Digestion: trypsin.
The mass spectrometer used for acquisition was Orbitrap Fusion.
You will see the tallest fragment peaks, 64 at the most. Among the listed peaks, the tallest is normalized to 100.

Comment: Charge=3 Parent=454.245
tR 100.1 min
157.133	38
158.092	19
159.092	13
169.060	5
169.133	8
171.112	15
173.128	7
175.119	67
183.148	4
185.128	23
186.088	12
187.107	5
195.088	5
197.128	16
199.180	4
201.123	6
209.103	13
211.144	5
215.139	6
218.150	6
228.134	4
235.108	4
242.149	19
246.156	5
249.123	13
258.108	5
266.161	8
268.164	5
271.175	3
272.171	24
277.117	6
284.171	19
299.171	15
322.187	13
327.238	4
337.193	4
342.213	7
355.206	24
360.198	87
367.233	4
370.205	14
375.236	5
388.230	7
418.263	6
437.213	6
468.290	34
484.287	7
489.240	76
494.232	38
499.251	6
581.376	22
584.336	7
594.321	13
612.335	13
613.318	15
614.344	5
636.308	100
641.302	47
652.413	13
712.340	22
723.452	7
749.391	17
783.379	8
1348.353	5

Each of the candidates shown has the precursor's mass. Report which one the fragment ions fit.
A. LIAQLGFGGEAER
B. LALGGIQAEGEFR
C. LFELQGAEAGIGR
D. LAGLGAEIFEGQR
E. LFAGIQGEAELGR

Option D, LAGLGAEIFEGQR.

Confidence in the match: very high
Assigned peaks: a2 at 157.133, y1-NH3 at 158.092, int(GL) at 171.112, y1 at 175.119, b2 at 185.128, int(GQ) at 186.088, int(GLG) at 228.134, b3 at 242.149, int(FE-CO) at 249.123, int(GAE) at 258.108, int(FE) at 277.117, int(AGLG) at 299.171, y3 at 360.198, y4 at 489.240, a7 at 584.336, b7-H2O at 594.321, b7 at 612.335, y5 at 636.308, y6 at 749.391